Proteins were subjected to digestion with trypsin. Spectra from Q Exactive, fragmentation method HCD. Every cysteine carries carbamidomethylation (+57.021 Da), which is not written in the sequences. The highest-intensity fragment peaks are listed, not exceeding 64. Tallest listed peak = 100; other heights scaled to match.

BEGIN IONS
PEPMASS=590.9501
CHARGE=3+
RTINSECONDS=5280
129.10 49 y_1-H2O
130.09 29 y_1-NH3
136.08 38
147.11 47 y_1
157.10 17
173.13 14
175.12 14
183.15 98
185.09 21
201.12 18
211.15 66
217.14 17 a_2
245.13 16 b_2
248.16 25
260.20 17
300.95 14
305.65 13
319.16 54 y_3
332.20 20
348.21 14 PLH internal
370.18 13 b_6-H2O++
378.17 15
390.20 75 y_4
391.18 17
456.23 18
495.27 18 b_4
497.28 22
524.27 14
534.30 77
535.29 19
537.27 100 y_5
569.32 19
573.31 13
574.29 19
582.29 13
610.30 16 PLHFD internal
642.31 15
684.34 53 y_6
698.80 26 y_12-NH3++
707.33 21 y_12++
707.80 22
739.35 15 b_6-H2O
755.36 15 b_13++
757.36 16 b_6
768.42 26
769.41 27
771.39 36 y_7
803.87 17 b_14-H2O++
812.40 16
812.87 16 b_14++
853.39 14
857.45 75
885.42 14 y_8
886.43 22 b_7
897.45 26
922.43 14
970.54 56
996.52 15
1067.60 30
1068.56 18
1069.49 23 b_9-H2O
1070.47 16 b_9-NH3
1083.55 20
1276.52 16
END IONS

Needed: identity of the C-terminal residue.
Lysine, i.e. K.

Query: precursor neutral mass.
The value is 1769.828 Da, the product of (m/z − 1.00728) and 3.

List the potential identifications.
FPLHFDENSFFAGDK - high, 99%

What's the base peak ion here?
m/z 537.27: y_5, the last 5 residues (FAGDK), charge 1+.

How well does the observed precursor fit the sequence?
A theoretical m/z of 590.9423 puts the error at +13.3 ppm.

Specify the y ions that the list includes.
y1, y3, y4, y5, y6, y7, y8 and y12.